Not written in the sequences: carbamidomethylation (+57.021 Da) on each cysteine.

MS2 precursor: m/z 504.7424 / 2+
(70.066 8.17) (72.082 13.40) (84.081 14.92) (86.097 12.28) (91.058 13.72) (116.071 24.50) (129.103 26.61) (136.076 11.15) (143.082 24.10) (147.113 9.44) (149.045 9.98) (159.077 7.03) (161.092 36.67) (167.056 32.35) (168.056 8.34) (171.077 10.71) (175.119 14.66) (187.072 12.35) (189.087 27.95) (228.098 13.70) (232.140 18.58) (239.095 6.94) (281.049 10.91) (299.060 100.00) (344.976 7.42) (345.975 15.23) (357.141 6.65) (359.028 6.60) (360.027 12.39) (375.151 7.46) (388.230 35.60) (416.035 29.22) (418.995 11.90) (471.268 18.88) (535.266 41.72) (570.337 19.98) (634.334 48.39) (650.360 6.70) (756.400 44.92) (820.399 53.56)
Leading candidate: STGEVM[Oxidation]GVGR
Estimated confidence: high
Modified residues: oxidation on M6 | Formula: C39H69N13O16S | Monoisotopic mass: 1007.4706 Da | Matched intensity: 49% | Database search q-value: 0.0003 | Residues whose order the peaks leave open: S1-T2, G3-E4, G7-V8
Interpreted peaks:
175.119 → y1 +R
232.140 → y2 +G
388.230 → y4 +GV
535.266 → y5 +M[Oxidation]
634.334 → y6 +V
820.399 → y8 +GE
189.087 → b2 +ST
375.151 → b4 +GE
471.268 → y5-CH4SO
570.337 → y6-CH4SO
756.400 → y8-CH4SO
171.077 → b2-H2O
228.098 → b3-H2O
357.141 → b4-H2O
161.092 → a2
72.082 → immonium V

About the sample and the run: Taxonomy: Enterobacter cloacae. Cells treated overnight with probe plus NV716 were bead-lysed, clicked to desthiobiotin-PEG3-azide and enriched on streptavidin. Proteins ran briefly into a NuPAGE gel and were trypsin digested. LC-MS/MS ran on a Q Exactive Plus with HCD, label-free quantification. Experimental condition: strain: ATCC 23355; material: cell lysate; extract: streptavidin enrichment of click-labelled proteins. Digestion enzyme: trypsin. Instrument | Q Exactive Plus. Where isotope peaks gave a fragment's charge, it was converted to its singly charged m/z.